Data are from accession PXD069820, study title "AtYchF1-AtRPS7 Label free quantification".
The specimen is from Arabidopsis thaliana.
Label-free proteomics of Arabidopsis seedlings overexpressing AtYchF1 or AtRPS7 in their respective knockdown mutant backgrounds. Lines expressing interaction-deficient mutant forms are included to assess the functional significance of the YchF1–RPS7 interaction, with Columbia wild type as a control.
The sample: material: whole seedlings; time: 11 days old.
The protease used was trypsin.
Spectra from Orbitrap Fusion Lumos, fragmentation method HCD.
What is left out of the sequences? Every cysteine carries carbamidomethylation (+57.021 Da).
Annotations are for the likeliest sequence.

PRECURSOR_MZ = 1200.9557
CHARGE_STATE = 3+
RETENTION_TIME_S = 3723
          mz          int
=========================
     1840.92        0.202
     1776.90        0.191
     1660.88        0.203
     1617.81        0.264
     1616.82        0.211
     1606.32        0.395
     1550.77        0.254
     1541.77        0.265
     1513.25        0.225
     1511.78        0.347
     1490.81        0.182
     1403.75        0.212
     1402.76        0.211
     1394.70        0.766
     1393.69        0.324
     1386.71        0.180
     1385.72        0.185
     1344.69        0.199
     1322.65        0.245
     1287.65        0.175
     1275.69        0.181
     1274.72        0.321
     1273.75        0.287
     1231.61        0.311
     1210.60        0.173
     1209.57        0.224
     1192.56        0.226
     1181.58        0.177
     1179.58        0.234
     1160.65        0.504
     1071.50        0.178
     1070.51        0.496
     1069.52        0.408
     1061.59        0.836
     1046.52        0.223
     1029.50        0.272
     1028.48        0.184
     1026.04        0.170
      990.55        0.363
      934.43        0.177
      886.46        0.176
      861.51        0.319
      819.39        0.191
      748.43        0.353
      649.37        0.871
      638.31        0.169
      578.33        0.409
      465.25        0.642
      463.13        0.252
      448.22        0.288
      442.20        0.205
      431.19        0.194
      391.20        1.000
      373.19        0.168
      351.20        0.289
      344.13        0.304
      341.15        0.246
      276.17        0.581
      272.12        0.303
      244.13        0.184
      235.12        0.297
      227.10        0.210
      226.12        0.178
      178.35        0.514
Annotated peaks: 351.20 [y3], 465.25 [y4], 578.33 [y5], 649.37 [y6], 748.43 [y7], 861.51 [y8], 990.55 [y9], 1061.59 [y10], 1160.65 [y11], 1273.75 [y12], 1660.88 [y16], 1026.04 [y19 2+], 276.17 [b2], 391.20 [b3], 1046.52 [b9], 1209.57 [b10], 1322.65 [b11], 1550.77 [b13], 448.22 [y4-NH3], 373.19 [b3-H2O], 1028.48 [b9-H2O], 1029.50 [b9-NH3], 1192.56 [b10-NH3], 1616.82 [b29-H2O 2+], 1181.58 [a10], 227.10 [internal PE], 244.13 [internal KD], 341.15 [internal PEN]
Peptide candidates:
  FKDPENTTLYILDKFDGNSELVAELVALNGFK: 0.99
Modifications: none
Molecular formula: C165H254N38O52
Precursor error: +1.5 ppm
Matched intensity: 51%
Bonds covered: 17 of 31
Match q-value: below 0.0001
Measured neutral mass: 3599.845 Da